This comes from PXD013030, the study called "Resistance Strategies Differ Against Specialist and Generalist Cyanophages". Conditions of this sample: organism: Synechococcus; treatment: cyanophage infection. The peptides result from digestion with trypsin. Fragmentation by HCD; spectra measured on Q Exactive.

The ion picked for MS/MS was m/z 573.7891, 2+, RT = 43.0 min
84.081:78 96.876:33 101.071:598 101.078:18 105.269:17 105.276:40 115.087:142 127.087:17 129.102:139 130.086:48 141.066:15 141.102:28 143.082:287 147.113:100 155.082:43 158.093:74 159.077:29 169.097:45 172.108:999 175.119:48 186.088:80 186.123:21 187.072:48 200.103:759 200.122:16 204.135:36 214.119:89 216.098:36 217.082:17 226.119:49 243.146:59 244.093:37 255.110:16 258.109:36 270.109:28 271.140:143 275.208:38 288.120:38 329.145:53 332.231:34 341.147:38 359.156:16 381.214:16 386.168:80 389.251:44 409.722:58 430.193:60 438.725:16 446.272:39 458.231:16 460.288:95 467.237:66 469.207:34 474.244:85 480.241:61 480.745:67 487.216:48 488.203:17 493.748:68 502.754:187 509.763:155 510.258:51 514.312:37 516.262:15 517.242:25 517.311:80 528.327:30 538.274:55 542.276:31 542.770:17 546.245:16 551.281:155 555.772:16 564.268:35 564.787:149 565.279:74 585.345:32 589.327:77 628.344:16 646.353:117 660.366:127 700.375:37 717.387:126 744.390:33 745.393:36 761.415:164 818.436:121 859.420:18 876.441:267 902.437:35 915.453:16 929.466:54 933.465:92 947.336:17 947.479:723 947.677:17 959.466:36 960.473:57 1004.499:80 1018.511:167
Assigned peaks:
147.113 y1
275.208 y2
389.251 y3
460.288 y4
589.327 y5
660.366 y6
761.415 y7
381.214 y7++
876.441 y8
438.725 y8++
947.479 y9
474.244 y9++
1018.511 y10
509.763 y10++
200.103 b2
271.140 b3
386.168 b4
487.216 b5
129.102 y1-H2O
130.086 y1-NH3
744.390 y7-NH3
859.420 y8-NH3
929.466 y9-H2O
469.207 b5-H2O
101.071 a1
172.108 a2
243.146 a3
564.787 parent-H2O++
565.279 parent-NH3++
115.087 internal-AA-CO
143.082 internal-AA
158.093 internal-AN-CO
159.077 internal-AD-CO
186.088 internal-AN
187.072 internal-AD
217.082 internal-DT
258.109 internal-AAD
270.109 internal-ADT-H2O
288.120 internal-ADT
359.156 internal-AADT
84.081 Imm-K-NH3
Likeliest peptide: [Carbamidomethyl]-AAADTAEANKK, moderate, 75%; or anything else, very low, 25%
Measured neutral mass: 1145.564 Da